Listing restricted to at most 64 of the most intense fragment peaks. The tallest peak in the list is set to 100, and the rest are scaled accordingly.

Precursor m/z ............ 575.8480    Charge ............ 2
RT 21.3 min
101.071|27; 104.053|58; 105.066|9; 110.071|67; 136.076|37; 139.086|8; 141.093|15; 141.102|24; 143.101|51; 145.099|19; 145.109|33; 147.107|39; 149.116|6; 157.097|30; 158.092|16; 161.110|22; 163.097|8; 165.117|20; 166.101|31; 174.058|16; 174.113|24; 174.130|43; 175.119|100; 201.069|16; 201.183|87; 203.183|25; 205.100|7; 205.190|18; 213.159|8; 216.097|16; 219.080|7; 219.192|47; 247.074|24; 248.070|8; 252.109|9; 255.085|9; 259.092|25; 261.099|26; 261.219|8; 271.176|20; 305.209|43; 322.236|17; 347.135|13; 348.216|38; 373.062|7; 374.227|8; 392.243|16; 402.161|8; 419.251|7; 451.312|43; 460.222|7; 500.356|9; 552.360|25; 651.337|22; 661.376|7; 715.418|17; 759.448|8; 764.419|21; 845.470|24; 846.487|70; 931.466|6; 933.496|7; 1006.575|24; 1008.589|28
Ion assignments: y1 +R = 175.119 | y4 +IVI = 500.356 | y6 +C[+57.0215]V = 759.448 | b1 +[+304.2054]-S = 392.243 | b3 +C[+57.0215]V = 651.337 | b4 +I = 764.419 | y1-NH3 = 158.092 | y2-NH3 = 271.176 | b5-H2O = 845.470 | intact tag = 305.209
Top candidate: [+304.2054]-SC[+57.0215]VIVIR
Confidence in the match: 0.65
Competing matches: [+304.2054]-SC[+57.0215]VIVLR, 0.10
Mass alone cannot separate the I and L versions.
Neutral mass: 1149.681 Da

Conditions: enzyme=trypsin. The peptides were measured on Q Exactive.